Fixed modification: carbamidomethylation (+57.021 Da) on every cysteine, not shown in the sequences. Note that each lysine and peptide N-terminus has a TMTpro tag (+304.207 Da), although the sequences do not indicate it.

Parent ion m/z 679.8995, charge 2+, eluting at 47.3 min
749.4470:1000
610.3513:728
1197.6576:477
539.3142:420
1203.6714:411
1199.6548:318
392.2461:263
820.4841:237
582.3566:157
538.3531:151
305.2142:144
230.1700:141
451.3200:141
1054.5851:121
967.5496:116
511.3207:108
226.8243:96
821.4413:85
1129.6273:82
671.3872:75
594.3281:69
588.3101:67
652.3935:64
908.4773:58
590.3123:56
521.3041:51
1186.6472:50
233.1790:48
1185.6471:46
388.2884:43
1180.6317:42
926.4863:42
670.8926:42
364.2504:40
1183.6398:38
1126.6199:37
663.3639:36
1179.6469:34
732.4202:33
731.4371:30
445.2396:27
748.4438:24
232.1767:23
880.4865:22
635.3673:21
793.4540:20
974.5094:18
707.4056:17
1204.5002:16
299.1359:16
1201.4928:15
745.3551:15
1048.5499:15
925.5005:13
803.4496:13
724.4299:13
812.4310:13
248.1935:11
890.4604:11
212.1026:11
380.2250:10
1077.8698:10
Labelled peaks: 451.3200 is y1, 538.3531 is y2, 652.3935 is y3, 749.4470 is y4, 820.4841 is y5, 967.5496 is y6, 392.2461 is b1, 539.3142 is b2, 610.3513 is b3, 707.4056 is b4, 821.4413 is b5, 908.4773 is b6, 635.3673 is y3-NH3, 731.4371 is y4-H2O, 732.4202 is y4-NH3, 521.3041 is b2-H2O, 890.4604 is b6-H2O, 364.2504 is a1, 511.3207 is a2, 582.3566 is a3, 793.4540 is a5, 880.4865 is a6, 670.8926 is parent-H2O(2+), 671.3872 is parent-NH3(2+), 212.1026 is int PN, 299.1359 is int PNS, 305.2142 is cleaved tag
First choice: SFAPNSK
ID confidence: firm
PTMs: only the fixed ones | Molecular formula: C49[13C]14H101N11[15N]4O17 | Calculated mass: 1357.7851 Da | Share of listed intensity explained: 62% | Cleavages seen: 6 of 6 | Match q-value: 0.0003 | Protein: Uncharacterized protein (Bd2726, Q6MJP4) | Protein positions: 723-729 | Protein's organism: Bdellovibrio bacteriovorus | Measured neutral mass: 1357.784 Da

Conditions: Origin (species): Bdellovibrio bacteriovorus HD100. Conditions of this sample: strain: HD100 and K-12 MG1655; material: cell pellet; genotype: wild type; medium: Ca/HEPES buffer. Proteins were subjected to digestion with trypsin. Instrument | Orbitrap Fusion Lumos.